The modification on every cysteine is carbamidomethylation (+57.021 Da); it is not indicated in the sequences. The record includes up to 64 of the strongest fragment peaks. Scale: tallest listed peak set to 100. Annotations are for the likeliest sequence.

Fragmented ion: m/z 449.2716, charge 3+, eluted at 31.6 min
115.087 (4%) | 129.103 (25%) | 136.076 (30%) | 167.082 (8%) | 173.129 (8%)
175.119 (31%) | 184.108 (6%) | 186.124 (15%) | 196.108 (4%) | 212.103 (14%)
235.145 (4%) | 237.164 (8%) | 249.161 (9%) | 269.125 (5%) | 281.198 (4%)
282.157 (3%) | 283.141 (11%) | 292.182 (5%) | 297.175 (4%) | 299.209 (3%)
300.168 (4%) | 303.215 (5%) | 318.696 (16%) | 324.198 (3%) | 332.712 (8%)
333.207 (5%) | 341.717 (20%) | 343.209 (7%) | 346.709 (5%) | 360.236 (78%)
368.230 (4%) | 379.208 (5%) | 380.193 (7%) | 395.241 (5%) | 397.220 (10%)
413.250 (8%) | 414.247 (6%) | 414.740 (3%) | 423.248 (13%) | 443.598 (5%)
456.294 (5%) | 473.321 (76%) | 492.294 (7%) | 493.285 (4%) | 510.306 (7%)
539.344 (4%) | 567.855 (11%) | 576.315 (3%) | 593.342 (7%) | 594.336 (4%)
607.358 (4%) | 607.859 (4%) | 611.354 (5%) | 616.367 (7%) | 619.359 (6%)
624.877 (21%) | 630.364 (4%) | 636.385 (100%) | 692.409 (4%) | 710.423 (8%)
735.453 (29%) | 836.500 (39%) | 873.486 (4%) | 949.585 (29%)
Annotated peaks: 175.119 [y(1)], 303.215 [y(2)], 360.236 [y(3)], 473.321 [y(4)], 237.164 [y(4)^2+], 636.385 [y(5)], 318.696 [y(5)^2+], 735.453 [y(6)], 368.230 [y(6)^2+], 836.500 [y(7)], 949.585 [y(8)], 539.344 [y(9)^2+], 567.855 [y(10)^2+], 624.877 [y(11)^2+], 212.103 [b(2)], 269.125 [b(3)], 397.220 [b(4)], 510.306 [b(5)], 611.354 [b(6)], 710.423 [b(7)], 873.486 [b(8)], 343.209 [y(3)-17], 456.294 [y(4)-17], 619.359 [y(5)-17], 616.367 [y(11)-17^2+], 379.208 [b(4)-18], 380.193 [b(4)-17], 492.294 [b(5)-18], 593.342 [b(6)-18], 297.175 [b(6)-18^2+], 692.409 [b(7)-18], 346.709 [b(7)-18^2+], 184.108 [a(2)], 443.598 [p-17^3+], 186.124 [internal GK], 299.209 [internal GKL], 300.168 [internal NGK], 413.250 [internal NGKL], 136.076 [imm Y]
Possible sequences: {"PNGKLTVYLGKR": "near certain, 99%"}
PTMs: none; Molecular formula: C61H104N18O16; Theoretical neutral mass: 1344.7878 Da; Precursor error: +3.9 ppm; Explained intensity: 79%; Bonds covered: 11 of 11; Source protein: Beta-arrestin-1 (ARRB1, P49407); Location: 14-25; Organism: Homo sapiens; Precursor neutral mass: 1344.793 Da; Stretches of unproven order: none

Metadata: In terms of species, the sample is from Homo sapiens. Fragmentation by HCD.